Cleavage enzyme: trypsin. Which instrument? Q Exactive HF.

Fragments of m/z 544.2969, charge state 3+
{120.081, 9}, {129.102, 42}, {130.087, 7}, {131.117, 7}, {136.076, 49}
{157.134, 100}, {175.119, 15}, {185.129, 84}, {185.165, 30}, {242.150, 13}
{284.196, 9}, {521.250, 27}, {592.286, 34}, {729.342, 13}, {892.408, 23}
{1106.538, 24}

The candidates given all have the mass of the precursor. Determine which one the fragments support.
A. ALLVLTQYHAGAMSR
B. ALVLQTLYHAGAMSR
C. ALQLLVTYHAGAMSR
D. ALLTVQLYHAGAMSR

Select B (ALVLQTLYHAGAMSR). Match counts for b and y ions: 6 for A, 8 for B, 6 for C and 6 for D.

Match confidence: 0.99
What each peak is:
- 175.119: y1
- 521.250: y5
- 592.286: y6
- 729.342: y7
- 892.408: y8
- 1106.538: y10
- 185.129: b2
- 284.196: b3
- 157.134: a2
- 242.150: internal LQ
- 136.076: immonium Y